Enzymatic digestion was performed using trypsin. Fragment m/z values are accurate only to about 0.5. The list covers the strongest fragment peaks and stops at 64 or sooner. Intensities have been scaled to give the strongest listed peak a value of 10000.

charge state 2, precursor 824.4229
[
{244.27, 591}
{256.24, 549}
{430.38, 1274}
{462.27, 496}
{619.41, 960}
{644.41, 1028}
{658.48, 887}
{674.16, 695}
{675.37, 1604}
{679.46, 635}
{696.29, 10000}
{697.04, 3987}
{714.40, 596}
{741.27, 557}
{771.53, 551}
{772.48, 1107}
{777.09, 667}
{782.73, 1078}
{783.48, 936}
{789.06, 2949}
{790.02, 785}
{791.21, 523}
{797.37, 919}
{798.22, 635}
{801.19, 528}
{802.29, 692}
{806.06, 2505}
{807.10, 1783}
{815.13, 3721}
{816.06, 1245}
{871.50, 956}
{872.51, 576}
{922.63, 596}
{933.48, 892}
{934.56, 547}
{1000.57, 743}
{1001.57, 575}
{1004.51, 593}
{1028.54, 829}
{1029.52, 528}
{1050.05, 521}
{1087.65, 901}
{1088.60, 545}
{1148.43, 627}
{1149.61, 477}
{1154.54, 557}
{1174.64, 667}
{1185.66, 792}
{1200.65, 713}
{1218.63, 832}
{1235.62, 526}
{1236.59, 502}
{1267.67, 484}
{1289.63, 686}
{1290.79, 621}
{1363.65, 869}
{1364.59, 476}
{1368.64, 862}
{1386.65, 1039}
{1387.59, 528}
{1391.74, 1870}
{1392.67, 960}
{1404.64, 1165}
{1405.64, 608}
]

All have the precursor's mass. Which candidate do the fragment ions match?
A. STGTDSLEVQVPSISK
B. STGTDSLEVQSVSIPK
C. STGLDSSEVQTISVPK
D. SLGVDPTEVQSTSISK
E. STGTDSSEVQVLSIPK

Best fit: C
Matches among the b and y ions: 2 for A, 4 for B, 13 for C, 1 for D and 3 for E.

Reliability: confident
Annotated peaks: 244.27 is y2 | 430.38 is y4 | 644.41 is y6 | 772.48 is y7 | 871.50 is y8 | 1000.57 is y9 | 1087.65 is y10 | 1174.64 is y11 | 1289.63 is y12 | 1004.51 is b10 | 1218.63 is b12 | 1404.64 is b14 | 1200.65 is b12-H2O | 1386.65 is b14-H2O | 815.13 is prec-H2O^2+ | 872.51 is y8 13C | 1001.57 is y9 13C | 1290.79 is y12 13C | 1405.64 is b14 13C